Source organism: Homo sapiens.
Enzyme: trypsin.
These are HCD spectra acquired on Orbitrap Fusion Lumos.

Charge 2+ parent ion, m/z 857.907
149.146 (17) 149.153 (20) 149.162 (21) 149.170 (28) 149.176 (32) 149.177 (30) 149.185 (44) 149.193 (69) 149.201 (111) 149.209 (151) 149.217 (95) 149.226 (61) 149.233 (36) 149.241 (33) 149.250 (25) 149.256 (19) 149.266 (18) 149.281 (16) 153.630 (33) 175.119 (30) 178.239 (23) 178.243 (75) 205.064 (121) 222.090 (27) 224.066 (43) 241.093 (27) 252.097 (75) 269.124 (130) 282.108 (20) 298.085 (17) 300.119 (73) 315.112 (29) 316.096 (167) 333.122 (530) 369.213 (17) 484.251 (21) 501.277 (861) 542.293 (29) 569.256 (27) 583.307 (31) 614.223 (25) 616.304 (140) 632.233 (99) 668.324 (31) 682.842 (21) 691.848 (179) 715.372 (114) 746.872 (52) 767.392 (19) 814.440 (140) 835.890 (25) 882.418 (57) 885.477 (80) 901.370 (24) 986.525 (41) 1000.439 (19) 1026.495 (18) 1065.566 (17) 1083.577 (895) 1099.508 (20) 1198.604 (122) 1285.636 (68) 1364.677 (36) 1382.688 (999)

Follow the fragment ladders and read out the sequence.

In neutral form, the 2+ precursor at m/z 857.907 has a mass of 1713.799 Da.

With water plus a proton (19.018) as the starting point, the y ladder from the C-terminus reads:
y1 175.119: +156.101 = R
y? 501.277: +326.158 = an unresolved gap
y? 616.304: +115.027 = D
y? 715.372: +99.068 = V
y? 814.440: +99.068 = V
y? 885.477: +71.037 = A
y? 986.525: +101.048 = T
y? 1083.577: +97.052 = P
y? 1198.604: +115.027 = D
y? 1285.636: +87.032 = S
y? 1382.688: +97.052 = P
Whole peptide (MH+) minus the last y ion: 332.12 = an unresolved gap

Start at 1.007 (a proton) and follow the b series from the N-terminus:
b2 205.064: +204.057 = tentatively C + T, or G + M(+15.99), order unknown
b3 333.122: +128.058 = Q
b? 632.233: +299.111 = an unresolved gap
b? 901.370: +269.137 = an unresolved gap
b? 1000.439: +99.069 = V
b? 1099.508: +99.069 = V

Together the steps give {204.057}QPSDPTAVVD{326.158}R, with each open stretch written as its mass.

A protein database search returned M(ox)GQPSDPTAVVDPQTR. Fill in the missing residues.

Gap 204.057 -> M(ox)G (204.057)
Gap 326.158 -> PQT (326.159)
Total: 1713.799 Da calculated, 1713.799 Da from the precursor.

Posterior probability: 99%
Assignments: 1382.69 y13 | 1083.58 y10 | 501.28 y4 | 333.12 b3 | 691.85 y13^2 | 316.10 b3-NH3 | 814.44 y7 | 616.30 y5 | 269.12 b3-CH4SO | 1198.60 y11 | 205.06 b2 | 715.37 y6 | 632.23 b6 | 885.48 y8 | 300.12 PSD internal | 1285.64 y12 | 746.87 y14-H2O^2 | 986.53 y9 | 1364.68 y13-H2O | 583.31 PTAVVD internal | 175.12 y1 | 542.29 y10^2 | 315.11 b3-H2O | 569.26 PSDPTA internal | 614.22 b6-H2O | 901.37 b9 | 682.84 y13-H2O^2 | 484.25 y4-NH3 | 282.11 PSD-H2O internal | 1099.51 b11 | 1000.44 b10 | 1065.57 y10-H2O | 369.21 PTAV internal